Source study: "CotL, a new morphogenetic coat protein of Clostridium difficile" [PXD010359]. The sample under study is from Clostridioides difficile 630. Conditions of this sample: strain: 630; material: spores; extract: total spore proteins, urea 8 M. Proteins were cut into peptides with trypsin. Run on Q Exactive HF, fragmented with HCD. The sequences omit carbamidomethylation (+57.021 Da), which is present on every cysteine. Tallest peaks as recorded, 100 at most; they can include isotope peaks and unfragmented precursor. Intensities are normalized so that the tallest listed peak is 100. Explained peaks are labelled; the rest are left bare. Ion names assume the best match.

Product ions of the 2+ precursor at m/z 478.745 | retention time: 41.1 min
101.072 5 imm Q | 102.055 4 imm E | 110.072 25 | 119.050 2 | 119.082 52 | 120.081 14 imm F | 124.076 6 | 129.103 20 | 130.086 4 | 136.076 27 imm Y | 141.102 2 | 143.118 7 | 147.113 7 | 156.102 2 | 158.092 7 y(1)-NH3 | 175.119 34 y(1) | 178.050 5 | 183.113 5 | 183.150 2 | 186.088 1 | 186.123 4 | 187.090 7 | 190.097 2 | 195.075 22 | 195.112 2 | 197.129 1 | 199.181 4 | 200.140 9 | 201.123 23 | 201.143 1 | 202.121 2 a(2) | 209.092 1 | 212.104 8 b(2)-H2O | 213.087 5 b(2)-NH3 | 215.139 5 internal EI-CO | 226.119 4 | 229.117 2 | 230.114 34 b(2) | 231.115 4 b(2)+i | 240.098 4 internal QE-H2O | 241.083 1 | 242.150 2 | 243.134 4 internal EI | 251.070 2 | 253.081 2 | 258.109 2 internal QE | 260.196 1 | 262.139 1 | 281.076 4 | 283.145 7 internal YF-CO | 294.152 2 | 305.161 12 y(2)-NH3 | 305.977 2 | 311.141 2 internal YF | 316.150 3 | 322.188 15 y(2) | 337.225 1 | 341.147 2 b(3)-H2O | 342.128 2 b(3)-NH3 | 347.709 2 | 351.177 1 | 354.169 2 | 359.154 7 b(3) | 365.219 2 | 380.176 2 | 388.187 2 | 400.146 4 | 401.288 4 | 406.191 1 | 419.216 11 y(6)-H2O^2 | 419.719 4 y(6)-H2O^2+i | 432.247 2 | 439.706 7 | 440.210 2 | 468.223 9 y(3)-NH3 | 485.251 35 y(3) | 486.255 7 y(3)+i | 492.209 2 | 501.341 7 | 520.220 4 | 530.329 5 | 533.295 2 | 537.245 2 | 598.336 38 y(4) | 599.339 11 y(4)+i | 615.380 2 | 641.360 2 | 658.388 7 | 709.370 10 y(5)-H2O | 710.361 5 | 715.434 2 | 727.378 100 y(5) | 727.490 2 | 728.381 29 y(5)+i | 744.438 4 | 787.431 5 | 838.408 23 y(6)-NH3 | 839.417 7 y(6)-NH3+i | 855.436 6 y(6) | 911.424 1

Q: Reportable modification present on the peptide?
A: No reportable modification.

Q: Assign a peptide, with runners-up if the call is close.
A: TQEIYFR
How sure: high

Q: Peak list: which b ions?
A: b2 and b3.